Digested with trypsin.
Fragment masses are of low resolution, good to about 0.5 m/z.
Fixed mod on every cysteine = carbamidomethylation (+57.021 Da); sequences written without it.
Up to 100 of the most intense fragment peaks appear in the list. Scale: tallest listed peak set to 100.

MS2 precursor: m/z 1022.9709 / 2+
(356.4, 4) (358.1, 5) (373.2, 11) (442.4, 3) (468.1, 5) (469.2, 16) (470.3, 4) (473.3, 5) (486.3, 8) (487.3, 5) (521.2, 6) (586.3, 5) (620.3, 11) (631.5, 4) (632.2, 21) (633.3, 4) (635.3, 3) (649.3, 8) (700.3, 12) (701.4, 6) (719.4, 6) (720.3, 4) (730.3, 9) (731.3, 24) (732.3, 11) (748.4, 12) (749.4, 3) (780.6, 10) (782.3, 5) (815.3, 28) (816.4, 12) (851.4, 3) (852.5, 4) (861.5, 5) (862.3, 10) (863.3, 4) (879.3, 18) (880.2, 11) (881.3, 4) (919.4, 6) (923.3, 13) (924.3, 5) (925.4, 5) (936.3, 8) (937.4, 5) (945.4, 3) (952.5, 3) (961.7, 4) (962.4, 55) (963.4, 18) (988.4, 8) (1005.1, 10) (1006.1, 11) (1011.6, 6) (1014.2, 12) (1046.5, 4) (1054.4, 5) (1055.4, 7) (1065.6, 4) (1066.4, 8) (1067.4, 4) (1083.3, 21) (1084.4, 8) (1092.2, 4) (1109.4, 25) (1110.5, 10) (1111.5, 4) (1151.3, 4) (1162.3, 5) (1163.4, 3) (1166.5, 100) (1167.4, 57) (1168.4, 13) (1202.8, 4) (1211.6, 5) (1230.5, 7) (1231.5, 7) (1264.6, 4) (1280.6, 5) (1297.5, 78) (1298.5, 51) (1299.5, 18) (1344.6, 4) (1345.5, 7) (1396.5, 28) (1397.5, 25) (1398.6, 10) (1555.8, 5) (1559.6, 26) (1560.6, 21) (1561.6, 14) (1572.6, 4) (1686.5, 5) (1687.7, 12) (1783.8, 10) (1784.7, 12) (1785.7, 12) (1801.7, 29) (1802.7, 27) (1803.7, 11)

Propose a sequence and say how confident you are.
QDEIYVMGFFDNLNDPK (0.95)

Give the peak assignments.
373.2 (b3); 468.1 (b4-H2O); 469.2 (b4-NH3); 470.3 (b4-NH3 iso1); 473.3 (y4); 486.3 (b4); 586.3 (y5); 632.2 (b5-NH3); 633.3 (b5-NH3 iso1); 649.3 (b5); 700.3 (y6); 701.4 (y6 iso1); 730.3 (b6-H2O); 731.3 (b6-NH3); 732.3 (b6-NH3 iso1); 748.4 (b6); 749.4 (b6 iso1); 780.6 (y13++); 815.3 (y7); 816.4 (y7 iso1); 851.4 (a7); 862.3 (b7-NH3); 863.3 (b7-NH3 iso1); 879.3 (b7); 880.2 (b7 iso1); 919.4 (b8-NH3); 936.3 (b8); 937.4 (b8 iso1); 945.4 (y8-NH3); 962.4 (y8); 963.4 (y8 iso1); 1014.2 (precursor-H2O++); 1066.4 (b9-NH3); 1067.4 (b9-NH3 iso1); 1083.3 (b9); 1084.4 (b9 iso1); 1109.4 (y9); 1110.5 (y9 iso1); 1166.5 (y10); 1167.4 (y10 iso1); 1230.5 (b10); 1280.6 (y11-NH3); 1297.5 (y11); 1298.5 (y11 iso1); 1345.5 (b11); 1396.5 (y12); 1397.5 (y12 iso1); 1559.6 (y13); 1560.6 (y13 iso1); 1572.6 (b13); 1783.8 (y15-H2O); 1801.7 (y15 or b15)

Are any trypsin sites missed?
Count: 0.

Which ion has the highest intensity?
Identity of m/z 1166.5: y10 - the last 10 residues (GFFDNLNDPK), charge 1+.

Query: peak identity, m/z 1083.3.
m/z 1083.3: b9, the first 9 residues (QDEIYVMGF), charge 1+.